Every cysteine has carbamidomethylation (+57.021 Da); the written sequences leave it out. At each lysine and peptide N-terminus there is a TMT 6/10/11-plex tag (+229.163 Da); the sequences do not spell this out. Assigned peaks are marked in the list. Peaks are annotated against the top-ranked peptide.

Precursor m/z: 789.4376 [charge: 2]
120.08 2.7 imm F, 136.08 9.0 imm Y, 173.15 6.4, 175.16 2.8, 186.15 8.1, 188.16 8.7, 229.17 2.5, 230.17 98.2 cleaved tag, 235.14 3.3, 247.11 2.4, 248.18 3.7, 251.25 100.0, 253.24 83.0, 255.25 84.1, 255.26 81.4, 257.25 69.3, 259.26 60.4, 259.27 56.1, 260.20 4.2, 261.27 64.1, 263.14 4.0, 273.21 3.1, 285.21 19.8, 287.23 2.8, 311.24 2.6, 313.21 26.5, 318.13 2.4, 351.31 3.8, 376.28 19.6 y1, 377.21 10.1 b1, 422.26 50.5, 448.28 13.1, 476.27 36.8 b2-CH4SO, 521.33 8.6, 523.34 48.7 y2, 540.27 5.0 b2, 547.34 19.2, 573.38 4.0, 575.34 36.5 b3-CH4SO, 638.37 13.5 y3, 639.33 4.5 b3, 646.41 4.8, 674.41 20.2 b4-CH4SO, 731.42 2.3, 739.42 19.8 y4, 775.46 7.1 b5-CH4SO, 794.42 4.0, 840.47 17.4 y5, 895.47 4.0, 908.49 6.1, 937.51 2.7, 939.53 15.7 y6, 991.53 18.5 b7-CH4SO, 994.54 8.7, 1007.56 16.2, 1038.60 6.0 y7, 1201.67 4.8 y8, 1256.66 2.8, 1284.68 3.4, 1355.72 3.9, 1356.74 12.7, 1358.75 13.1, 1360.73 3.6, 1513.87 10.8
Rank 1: M(ox)YVVTTDFK [90%]
Formula: C67[13C]8H118N12[15N]2O20S
Calculated monoisotopic mass: 1576.8577 Da
Precursor mass error: +1.9 ppm
Matched intensity: 30%
Cleavages seen: 8 of 8
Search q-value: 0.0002
Source protein: VWFD domain-containing protein (MGAL_10B092382A, A0A8B6HNF8)
Species: Mytilus galloprovincialis
Precursor neutral mass: 1576.861 Da
Stretches of unproven order: none

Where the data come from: Organism of origin: Mytilus galloprovincialis. Conditions of this sample: material: oocytes; multiplexed conditions: seawater control, DMSO 1.5 M, ethylene glycol 1.5 M, each cryoprotectant with flash freezing or monitored slow freezing; fraction: 6. Digestion: trypsin. These spectra were measured on LTQ Orbitrap Elite.